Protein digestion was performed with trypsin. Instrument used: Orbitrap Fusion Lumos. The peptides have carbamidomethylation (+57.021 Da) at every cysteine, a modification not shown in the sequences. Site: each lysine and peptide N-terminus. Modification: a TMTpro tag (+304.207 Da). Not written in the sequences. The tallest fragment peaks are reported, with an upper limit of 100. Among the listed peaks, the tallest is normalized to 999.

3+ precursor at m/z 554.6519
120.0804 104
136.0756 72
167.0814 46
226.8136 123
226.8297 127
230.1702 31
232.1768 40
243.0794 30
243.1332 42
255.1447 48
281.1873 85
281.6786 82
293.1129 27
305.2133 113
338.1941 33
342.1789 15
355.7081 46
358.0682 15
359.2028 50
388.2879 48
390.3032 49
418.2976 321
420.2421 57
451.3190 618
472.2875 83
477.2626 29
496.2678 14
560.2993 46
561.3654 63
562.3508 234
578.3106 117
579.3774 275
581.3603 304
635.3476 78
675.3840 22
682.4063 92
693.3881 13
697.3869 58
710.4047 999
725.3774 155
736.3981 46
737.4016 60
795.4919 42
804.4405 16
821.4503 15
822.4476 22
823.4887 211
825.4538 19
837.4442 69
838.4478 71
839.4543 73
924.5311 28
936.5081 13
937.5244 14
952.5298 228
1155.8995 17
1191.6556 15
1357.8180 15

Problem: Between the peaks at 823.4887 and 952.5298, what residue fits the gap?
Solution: The gap is 129.0411, which matches glutamate (E), residue mass 129.0426.

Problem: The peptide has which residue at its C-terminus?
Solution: Lysine, written K.

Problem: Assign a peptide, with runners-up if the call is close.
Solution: LYELEMQK, 99%

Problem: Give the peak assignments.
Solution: b3 (710.40), y1 (451.32), b1 (418.30), b2 (581.36), y2 (579.38), y2-NH3 (562.35), b5 (952.53), b4 (823.49), intact tag (305.21), a3 (682.41), y2-NH3(2+) (281.68), y4 (839.45), imm Y (136.08), y2-H2O (561.37), a1 (390.30), y3(2+) (355.71), int EL (243.13), a4 (795.49), a5 (924.53), int YE (293.11), y4-H2O (821.45), y3-NH3 (693.39)

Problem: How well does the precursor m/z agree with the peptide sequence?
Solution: The m/z should be 554.6525 in theory, so the error is -1.0 ppm.

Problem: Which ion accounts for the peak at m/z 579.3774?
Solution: The signal at m/z 579.3774 is annotated y2: the last 2 residues (QK), charge 1+.